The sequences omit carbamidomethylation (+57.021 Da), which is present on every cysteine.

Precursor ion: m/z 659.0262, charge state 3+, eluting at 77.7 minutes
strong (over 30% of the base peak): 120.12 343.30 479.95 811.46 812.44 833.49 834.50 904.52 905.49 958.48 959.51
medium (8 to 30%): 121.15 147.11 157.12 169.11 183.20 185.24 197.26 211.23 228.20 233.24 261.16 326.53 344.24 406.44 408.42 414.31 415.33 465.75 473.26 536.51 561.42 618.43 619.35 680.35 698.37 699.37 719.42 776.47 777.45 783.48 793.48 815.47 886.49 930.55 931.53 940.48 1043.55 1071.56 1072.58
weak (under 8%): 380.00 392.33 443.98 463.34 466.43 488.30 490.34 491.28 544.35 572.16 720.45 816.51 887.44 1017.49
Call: ESDRPIIFLAGGTGFAPVK [0.99]
Modified residues: none
Formula: C91H143N23O26
Monoisotopic mass: 1974.0575 Da
Mass error: -0.3 ppm
Measured neutral mass: 1974.057 Da
Stretches of unproven order: E1-R4, P5-I6, P17-V18
Interpreted peaks: immonium F at 120.12; y1 at 147.11; y2-18 at 228.20; y3 at 343.30; b7^2+ at 406.44; y9-18^2+ at 408.42; y4 at 414.31; y10-18^2+ at 443.98; b8^2+ at 479.95; b4 at 488.30; b9^2+ at 536.51; y5-17 at 544.35; y5 at 561.42; b10^2+ at 572.16; y6 at 618.43; y6 isotope at 619.35; b6-18 at 680.35; b6 at 698.37; b6 isotope at 699.37; y7 at 719.42; y7 isotope at 720.45; y8 at 776.47; y8 isotope at 777.45; a7 at 783.48; b7-18 at 793.48; b7 at 811.46; b7 isotope at 812.44; y9-18 at 815.47; y9-18 isotope at 816.51; y9 at 833.49; y9 isotope at 834.50; y10-18 at 886.49; y10 at 904.52; y10 isotope at 905.49; a8 at 930.55; b8-18 at 940.48; b8 at 958.48; b8 isotope at 959.51; y11 at 1017.49; b9 at 1071.56

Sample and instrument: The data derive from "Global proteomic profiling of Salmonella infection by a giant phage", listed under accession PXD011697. The sample originates from Salmonella phage SPN3US. Sample details: material: cells; medium: M9CA medium with glucose. Protein digestion was performed with trypsin. Acquisition instrument: Orbitrap Fusion Lumos. MS2 resolution: low (0.5 m/z tolerance).